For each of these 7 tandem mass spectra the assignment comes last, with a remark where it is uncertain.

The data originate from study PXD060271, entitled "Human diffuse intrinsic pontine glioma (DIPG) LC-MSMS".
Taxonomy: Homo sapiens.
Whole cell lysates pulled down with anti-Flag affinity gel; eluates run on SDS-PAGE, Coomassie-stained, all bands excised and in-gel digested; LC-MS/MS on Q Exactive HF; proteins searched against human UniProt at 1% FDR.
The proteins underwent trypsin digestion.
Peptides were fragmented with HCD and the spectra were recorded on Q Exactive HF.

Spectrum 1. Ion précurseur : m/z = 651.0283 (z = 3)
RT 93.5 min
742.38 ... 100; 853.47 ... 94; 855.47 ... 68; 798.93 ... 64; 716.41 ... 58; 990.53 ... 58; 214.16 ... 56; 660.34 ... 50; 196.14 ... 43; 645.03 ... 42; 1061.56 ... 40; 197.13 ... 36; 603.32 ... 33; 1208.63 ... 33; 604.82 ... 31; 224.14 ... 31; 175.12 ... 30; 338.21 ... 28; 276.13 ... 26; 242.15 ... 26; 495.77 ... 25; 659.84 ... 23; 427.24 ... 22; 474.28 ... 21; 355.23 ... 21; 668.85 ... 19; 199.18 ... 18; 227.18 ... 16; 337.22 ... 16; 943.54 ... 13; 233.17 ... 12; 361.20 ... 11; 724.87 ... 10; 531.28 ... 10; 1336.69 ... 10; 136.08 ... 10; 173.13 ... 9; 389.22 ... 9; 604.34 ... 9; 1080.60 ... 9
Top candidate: QLLLFQFAHHLELWR [near certain, 99%]
Annotation:
| m/z | ion |
|---|---|
| 175.12 | y1 |
| 361.20 | y2 |
| 474.28 | y3 |
| 603.32 | y4 |
| 716.41 | y5 |
| 853.47 | y6 |
| 427.24 | y6 2+ |
| 990.53 | y7 |
| 495.77 | y7 2+ |
| 1061.56 | y8 |
| 531.28 | y8 2+ |
| 1208.63 | y9 |
| 604.82 | y9 2+ |
| 1336.69 | y10 |
| 668.85 | y10 2+ |
| 742.38 | y11 2+ |
| 798.93 | y12 2+ |
| 855.47 | y13 2+ |
| 242.15 | b2 |
| 355.23 | b3 |
| 659.84 | y10-H2O 2+ |
| 660.34 | y10-NH3 2+ |
| 224.14 | b2-H2O |
| 337.22 | b3-H2O |
| 338.21 | b3-NH3 |
| 943.54 | b8-H2O |
| 1080.60 | b9-H2O |
| 214.16 | a2 |
| 645.03 | precursor-H2O 3+ |
| 199.18 | int. LL-CO |
| 227.18 | int. LL |
| 276.13 | int. FQ |
| 389.22 | int. LFQ |

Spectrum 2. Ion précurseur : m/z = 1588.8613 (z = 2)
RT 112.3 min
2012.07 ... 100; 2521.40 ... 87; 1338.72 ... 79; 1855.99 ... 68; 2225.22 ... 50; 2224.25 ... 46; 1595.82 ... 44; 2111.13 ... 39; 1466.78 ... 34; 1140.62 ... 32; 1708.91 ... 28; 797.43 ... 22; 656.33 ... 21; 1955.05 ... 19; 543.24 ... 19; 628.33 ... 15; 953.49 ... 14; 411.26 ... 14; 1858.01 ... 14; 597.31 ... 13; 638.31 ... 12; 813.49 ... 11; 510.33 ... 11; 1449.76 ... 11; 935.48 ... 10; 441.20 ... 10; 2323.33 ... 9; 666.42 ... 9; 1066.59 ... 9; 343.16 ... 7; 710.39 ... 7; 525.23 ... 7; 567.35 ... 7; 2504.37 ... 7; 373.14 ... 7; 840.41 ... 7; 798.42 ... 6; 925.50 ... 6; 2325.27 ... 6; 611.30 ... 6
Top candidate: GIGDEALPTVLVGVFIEQPTPFVSLFFQR [near certain, 99%]
Annotation:
| m/z | ion |
|---|---|
| 597.31 | y4 |
| 710.39 | y5 |
| 797.43 | y6 |
| 1140.62 | y9 |
| 1338.72 | y11 |
| 1466.78 | y12 |
| 1595.82 | y13 |
| 1708.91 | y14 |
| 1855.99 | y15 |
| 1955.05 | y16 |
| 2012.07 | y17 |
| 2111.13 | y18 |
| 2224.25 | y19 |
| 2323.33 | y20 |
| 2521.40 | y22 |
| 343.16 | b4 |
| 543.24 | b6 |
| 656.33 | b7 |
| 953.49 | b10 |
| 1066.59 | b11 |
| 1449.76 | y12-NH3 |
| 2504.37 | y22-NH3 |
| 525.23 | b6-H2O |
| 638.31 | b7-H2O |
| 935.48 | b10-H2O |
| 628.33 | a7 |
| 925.50 | a10 |
| 373.14 | int. GDEA |
| 411.26 | int. LPTV |
| 510.33 | int. PTVLV |
| 567.35 | int. PTVLVG |

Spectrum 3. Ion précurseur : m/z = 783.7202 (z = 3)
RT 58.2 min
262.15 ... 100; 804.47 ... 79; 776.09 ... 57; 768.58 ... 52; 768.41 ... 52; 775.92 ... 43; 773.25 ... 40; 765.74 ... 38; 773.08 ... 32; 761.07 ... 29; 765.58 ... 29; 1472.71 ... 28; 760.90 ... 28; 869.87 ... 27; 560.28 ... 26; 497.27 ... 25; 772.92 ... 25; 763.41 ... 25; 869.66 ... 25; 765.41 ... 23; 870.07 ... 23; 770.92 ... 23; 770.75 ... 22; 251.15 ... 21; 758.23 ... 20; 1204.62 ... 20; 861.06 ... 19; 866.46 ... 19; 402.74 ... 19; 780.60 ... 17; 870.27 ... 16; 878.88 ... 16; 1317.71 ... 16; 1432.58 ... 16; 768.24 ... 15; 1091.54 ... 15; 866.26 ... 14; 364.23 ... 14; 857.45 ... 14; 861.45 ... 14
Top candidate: HPEPVPEEGSEDELPPQVHKV [toss-up, 60%]
Annotation:
| m/z | ion |
|---|---|
| 804.47 | y7 |
| 402.74 | y7 2+ |
| 560.28 | b5 |
| 1432.58 | b13 |

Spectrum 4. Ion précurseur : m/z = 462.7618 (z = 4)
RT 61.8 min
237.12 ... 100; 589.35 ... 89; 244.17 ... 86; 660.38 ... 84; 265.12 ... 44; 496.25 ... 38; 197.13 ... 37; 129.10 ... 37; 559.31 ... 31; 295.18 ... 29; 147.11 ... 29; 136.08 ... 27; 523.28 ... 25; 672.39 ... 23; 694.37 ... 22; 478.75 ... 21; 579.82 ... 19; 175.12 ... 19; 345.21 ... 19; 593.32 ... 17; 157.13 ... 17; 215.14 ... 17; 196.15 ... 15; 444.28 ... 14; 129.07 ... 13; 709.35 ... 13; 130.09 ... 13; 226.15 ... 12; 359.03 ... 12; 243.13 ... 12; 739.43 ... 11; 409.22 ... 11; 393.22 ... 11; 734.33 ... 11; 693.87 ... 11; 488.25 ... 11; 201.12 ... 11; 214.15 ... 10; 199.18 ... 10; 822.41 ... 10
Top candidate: QIIEQDKHALLDVTPK [very likely, 90%]
Annotation:
| m/z | ion |
|---|---|
| 147.11 | y1 |
| 244.17 | y2 |
| 345.21 | y3 |
| 444.28 | y4 |
| 559.31 | y5 |
| 672.39 | y6 |
| 129.10 | y1-H2O |
| 130.09 | y1-NH3 |
| 226.15 | y2-H2O |
| 709.35 | b6-H2O |
| 488.25 | b8-NH3 2+ |
| 523.28 | b9-H2O 2+ |
| 579.82 | b10-H2O 2+ |
| 693.87 | b12-H2O 2+ |
| 694.37 | b12-NH3 2+ |
| 214.15 | a2 |

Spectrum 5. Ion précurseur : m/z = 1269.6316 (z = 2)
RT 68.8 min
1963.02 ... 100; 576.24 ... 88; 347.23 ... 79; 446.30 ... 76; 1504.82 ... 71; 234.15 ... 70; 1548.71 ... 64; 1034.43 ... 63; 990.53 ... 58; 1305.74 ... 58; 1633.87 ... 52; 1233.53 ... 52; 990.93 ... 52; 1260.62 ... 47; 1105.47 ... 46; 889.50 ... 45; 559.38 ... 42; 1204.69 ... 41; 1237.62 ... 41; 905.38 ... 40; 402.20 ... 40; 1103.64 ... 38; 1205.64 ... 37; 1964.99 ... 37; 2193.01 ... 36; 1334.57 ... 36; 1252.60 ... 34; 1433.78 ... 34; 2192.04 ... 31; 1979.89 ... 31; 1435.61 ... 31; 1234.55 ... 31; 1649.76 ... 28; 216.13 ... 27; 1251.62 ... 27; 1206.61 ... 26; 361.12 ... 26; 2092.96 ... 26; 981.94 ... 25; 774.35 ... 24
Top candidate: SKADC[+71.0371]PTMEAQTTLTTNDIVISK [near certain, 99%]
Annotation:
| m/z | ion |
|---|---|
| 234.15 | y2 |
| 347.23 | y3 |
| 446.30 | y4 |
| 559.38 | y5 |
| 889.50 | y8 |
| 1103.64 | y10 |
| 1204.69 | y11 |
| 1305.74 | y12 |
| 1433.78 | y13 |
| 1504.82 | y14 |
| 1633.87 | y15 |
| 1963.02 | y18 |
| 216.13 | b2 |
| 402.20 | b4 |
| 576.24 | b5 |
| 774.35 | b7 |
| 905.38 | b8 |
| 1034.43 | b9 |
| 1105.47 | b10 |
| 1233.53 | b11 |
| 1334.57 | b12 |
| 1435.61 | b13 |
| 1548.71 | b14 |
| 1649.76 | b15 |
| 1979.89 | b18 |
| 2092.96 | b19 |
| 2192.04 | b20 |
| 1260.62 | precursor-H2O 2+ |
| 361.12 | int. ADC[+71.0371] |

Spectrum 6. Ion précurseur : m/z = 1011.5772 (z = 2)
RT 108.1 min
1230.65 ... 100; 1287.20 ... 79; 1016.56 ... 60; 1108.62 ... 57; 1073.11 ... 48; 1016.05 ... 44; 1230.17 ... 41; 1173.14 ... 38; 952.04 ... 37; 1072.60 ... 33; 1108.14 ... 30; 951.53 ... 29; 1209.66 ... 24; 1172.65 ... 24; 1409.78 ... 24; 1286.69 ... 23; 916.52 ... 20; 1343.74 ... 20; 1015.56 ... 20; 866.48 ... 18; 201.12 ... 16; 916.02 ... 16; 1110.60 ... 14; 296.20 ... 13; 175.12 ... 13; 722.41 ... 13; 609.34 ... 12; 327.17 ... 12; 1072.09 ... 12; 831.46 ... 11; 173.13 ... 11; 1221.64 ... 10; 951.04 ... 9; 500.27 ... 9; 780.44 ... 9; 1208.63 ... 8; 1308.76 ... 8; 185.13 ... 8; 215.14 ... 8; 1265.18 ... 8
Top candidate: VTLADITVVC[+71.0371]TLLWLYK [very likely, 90%]
Annotation:
| m/z | ion |
|---|---|
| 609.34 | y4 |
| 722.41 | y5 |
| 1110.60 | y8 |
| 1209.66 | y9 |
| 1409.78 | y11 |
| 201.12 | b2 |
| 500.27 | b5 |
| 296.20 | b3-H2O |
| 173.13 | a2 |

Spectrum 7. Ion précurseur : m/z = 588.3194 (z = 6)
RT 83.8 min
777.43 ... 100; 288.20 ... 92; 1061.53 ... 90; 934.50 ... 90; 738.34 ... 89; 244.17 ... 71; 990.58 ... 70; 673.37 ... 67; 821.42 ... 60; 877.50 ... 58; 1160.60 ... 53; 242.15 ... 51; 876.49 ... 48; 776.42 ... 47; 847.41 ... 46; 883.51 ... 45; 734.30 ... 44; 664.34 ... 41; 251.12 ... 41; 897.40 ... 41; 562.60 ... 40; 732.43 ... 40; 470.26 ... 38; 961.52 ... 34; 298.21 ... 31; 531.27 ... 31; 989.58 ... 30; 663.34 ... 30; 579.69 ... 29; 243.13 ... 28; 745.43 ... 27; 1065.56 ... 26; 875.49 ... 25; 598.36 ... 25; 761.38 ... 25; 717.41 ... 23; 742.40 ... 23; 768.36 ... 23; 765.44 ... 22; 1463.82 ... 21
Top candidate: TLLPHDPTADVFVTPAEEKPIEIQWVKPEPK [very likely, 90%]
Annotation:
| m/z | ion |
|---|---|
| 244.17 | y2 |
| 470.26 | y4 |
| 598.36 | y5 |
| 883.51 | y7 |
| 1463.82 | y12 |
| 732.43 | y12 2+ |
| 673.37 | y17 3+ |
| 1061.53 | b10 |
| 531.27 | b10 2+ |
| 1160.60 | b11 |